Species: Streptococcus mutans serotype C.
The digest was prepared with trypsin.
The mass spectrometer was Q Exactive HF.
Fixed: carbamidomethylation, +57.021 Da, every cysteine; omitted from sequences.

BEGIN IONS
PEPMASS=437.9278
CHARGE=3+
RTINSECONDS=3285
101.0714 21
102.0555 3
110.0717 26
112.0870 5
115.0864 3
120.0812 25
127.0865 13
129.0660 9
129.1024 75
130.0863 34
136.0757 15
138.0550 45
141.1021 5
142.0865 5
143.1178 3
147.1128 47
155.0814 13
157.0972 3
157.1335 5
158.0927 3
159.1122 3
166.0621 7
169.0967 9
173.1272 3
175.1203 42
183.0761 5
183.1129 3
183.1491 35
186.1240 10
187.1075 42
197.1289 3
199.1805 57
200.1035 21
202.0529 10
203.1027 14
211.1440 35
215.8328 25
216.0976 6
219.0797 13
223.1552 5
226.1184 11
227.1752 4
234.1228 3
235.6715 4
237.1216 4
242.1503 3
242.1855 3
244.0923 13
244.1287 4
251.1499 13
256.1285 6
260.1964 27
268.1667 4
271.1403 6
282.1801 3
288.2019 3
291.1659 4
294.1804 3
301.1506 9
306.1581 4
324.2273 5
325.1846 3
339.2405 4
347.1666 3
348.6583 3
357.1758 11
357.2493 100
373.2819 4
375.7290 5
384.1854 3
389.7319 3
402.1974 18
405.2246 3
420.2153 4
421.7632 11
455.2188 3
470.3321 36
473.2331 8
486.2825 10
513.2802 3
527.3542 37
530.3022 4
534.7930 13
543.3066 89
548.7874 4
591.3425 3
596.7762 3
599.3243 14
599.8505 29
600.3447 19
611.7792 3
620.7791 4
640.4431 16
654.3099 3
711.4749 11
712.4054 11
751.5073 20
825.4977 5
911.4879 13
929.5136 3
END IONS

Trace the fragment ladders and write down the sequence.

The precursor is at m/z 437.9278, its charge is 3+, and its neutral mass is 1310.762 Da.

y series, C-terminal end first, starting from the mass of water plus a proton (19.018):
y1 147.1128: +128.0950 = K
y2 260.1964: +113.0836 = L/I
y3 357.2493: +97.0529 = P
y4 470.3321: +113.0828 = L/I
y5 527.3542: +57.0221 = G
y6 640.4431: +113.0889 = L/I
y7 711.4749: +71.0318 = A
From the final y ion to the full peptide (MH+): 600.29 = an unresolved gap

Reading the b ions from the N-terminus, with a proton (1.007) as the start:
b2 203.1027: +202.0954 = a gap consistent with A + M, or T + T
b4 402.1974: +199.0947 = a gap consistent with A + Q
b5 473.2331: +71.0357 = A

From b 473.2331, y 711.4749 and the neutral mass: 128.07 = Q

Result: [202.0954 Da][199.0947 Da]AQALGLPLK, incomplete where a mass is shown. Read L as L or I.

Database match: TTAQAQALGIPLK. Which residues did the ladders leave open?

TT accounts for the 202.0954 gap (calc. 202.095).
AQ accounts for the 199.0947 gap (calc. 199.096).
Peptide mass: 1310.756 Da (calculated).

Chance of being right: 99%
Peak assignments: 101.0714 Q immonium, 129.1024 y1-H2O+, 130.0863 y1-NH3+, 147.1128 y1+, 203.1027 b2+, 235.6715 y4++, 242.1503 internal-ALG, 242.1855 y2-H2O+, 256.1285 b3-H2O+, 260.1964 y2+, 268.1667 internal-GIP, 271.1403 internal-AQA, 301.1506 internal-TAQ, 324.2273 internal-IPL, 339.2405 y3-H2O+, 357.2493 y3+, 384.1854 b4-H2O+, 402.1974 b4+, 455.2188 b5-H2O+, 470.3321 y4+, 473.2331 b5+, 527.3542 y5+, 640.4431 y6+, 711.4749 y7+